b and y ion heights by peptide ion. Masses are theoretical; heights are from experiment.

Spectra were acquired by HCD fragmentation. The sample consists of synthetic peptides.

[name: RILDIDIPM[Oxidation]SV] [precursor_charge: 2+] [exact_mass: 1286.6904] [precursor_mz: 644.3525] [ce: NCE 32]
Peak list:
[726.4145, 1000] b6
[839.4985, 730] b7
[449.2065, 480] y4
[205.1183, 100] y2
[498.3035, 90] b4
[1083.5867, 60] b9
[352.1537, 40] y3
[611.3875, 30] b5
[383.2765, 20] b3
[118.0863, 10] y1
[468.7793, 10] b8++
[562.2905, 10] y5

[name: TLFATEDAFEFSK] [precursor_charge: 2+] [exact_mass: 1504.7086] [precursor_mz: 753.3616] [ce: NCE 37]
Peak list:
[215.1390, 1000] b2
[381.2133, 430] y3
[1073.4786, 300] y9
[234.1448, 280] y2
[510.2558, 270] y4
[657.3243, 270] y5
[728.3614, 250] y6
[843.3883, 250] y7
[1144.5157, 250] y10
[362.2074, 180] b3
[972.4309, 160] y8
[1291.5841, 130] y11
[147.1128, 110] y1
[433.2445, 20] b4

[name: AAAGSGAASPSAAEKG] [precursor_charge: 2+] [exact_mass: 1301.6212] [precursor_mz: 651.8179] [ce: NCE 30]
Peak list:
[659.3359, 1000] y7
[817.4050, 990] y9
[746.3679, 950] y8
[945.4636, 830] y11
[143.0815, 730] b2
[1089.5171, 620] y13
[204.1343, 510] y2
[1032.4956, 480] y12
[888.4421, 400] y10
[214.1186, 310] b3
[486.2307, 300] b7
[1160.5542, 270] y14
[271.1401, 240] b4
[333.1768, 240] y3
[358.1721, 180] b5
[404.2140, 170] y4

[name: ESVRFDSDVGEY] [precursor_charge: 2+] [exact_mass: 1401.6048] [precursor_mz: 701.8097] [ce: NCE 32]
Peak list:
[936.4058, 1000] b8
[182.0812, 510] y1
[1092.4956, 350] b10
[1035.4741, 210] b9
[1221.5382, 200] b11
[734.3468, 100] b6
[472.2514, 50] b4
[217.0819, 20] b2
[311.1237, 20] y2
[821.3788, 20] b7
[368.1452, 10] y3
[619.3198, 10] b5